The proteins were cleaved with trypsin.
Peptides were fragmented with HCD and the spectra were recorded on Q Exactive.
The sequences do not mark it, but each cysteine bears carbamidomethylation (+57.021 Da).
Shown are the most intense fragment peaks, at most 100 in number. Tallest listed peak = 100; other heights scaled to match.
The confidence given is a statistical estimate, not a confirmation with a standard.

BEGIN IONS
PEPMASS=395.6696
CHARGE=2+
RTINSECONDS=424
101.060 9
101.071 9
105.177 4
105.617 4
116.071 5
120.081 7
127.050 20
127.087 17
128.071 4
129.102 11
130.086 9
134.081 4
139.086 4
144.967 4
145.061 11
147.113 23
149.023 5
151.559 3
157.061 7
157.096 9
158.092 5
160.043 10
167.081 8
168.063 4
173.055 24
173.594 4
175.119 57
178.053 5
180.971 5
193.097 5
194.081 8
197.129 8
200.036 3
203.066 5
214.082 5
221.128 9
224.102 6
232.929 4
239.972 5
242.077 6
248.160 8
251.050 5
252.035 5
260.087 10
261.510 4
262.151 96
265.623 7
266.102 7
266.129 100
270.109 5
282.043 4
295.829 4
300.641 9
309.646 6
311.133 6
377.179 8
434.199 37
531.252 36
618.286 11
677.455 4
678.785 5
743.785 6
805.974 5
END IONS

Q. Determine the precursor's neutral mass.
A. 789.325 Da, obtained as 2 × (m/z − 1.00728).

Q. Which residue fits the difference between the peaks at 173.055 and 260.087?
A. The distance between the peaks is 87.032, which fits the residue mass of serine (S), 87.032.

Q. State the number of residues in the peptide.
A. It contains 8 residues.

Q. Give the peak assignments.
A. [(175.119, "y1+ +R"), (262.151, "y2+ +S"), (377.179, "y3+ +D"), (434.199, "y4+ +G"), (531.252, "y5+ +P"), (266.129, "y5++"), (618.286, "y6+ +S"), (309.646, "y6++"), (173.055, "b2+ +GD"), (260.087, "b3+ +S"), (158.092, "y1-NH3+"), (300.641, "y6-H2O++"), (242.077, "b3-H2O+"), (145.061, "a2+"), (203.066, "int DS"), (270.109, "int PGD")]

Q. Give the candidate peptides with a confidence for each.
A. GDSPGDSR
ID confidence: 98%